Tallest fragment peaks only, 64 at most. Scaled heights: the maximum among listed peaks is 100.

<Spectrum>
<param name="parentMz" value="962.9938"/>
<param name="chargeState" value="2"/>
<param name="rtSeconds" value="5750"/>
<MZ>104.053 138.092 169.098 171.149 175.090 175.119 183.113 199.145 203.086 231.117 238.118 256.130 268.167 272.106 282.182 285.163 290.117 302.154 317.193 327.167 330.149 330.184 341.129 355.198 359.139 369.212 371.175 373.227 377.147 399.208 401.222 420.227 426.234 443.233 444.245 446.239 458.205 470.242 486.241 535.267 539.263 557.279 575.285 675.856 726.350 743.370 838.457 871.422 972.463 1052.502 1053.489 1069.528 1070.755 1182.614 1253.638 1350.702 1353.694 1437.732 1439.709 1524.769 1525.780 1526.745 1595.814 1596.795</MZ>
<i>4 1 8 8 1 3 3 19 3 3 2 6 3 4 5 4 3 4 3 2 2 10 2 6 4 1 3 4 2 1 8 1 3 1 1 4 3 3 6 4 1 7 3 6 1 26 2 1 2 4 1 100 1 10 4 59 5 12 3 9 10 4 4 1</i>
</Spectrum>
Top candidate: VVMASSPALPTQPAEEAAR
Conf.: near certain, 99%
Chemical formula: C82H137N23O28S
Calculated mass: 1923.9724 Da
Explained intensity: 86%
Bonds covered: 15 of 18
Species: Homo sapiens
Neutral mass: 1923.973 Da
Order not shown by the fragments: P13-A14
Peak assignments: 175.119 is y1, 317.193 is y3, 446.239 is y4, 871.422 is y8, 972.463 is y9, 1069.528 is y10, 535.267 is y10 2+, 1253.638 is y12, 675.856 is y13 2+, 1437.732 is y14, 1524.769 is y15, 1595.814 is y16, 199.145 is b2, 330.184 is b3, 401.222 is b4, 575.285 is b6, 743.370 is b8, 1182.614 is b12, 1350.702 is b14, 726.350 is y7-NH3, 1052.502 is y10-NH3, 470.242 is b5-H2O, 557.279 is b6-H2O, 838.457 is b9-H2O, 171.149 is a2, 373.227 is a4, 169.098 is int. PA, 175.090 is int. MA-CO, 203.086 is int. MA, 231.117 is int. VM, 238.118 is int. SPA-H2O, 256.130 is int. SPA, 272.106 is int. MAS-H2O, 282.182 is int. PAL, 290.117 is int. MAS, 302.154 is int. VMA, 327.167 is int. PTQ, 369.212 is int. SPAL, 377.147 is int. MASS, 104.053 is M immonium, 1525.780 is y15 isotope

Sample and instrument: The sample under study is from Homo sapiens. Sample details: material: cultured cells; method: SILAC triplex (light, medium, heavy), Q Exactive HCD DDA; mixed cell types: embryonic stem cells, embryonic stem cell-derived MSC, bone marrow-derived MSC; extract: chromatin-bound protein fraction; fraction: 2. Fragmentation was done with HCD.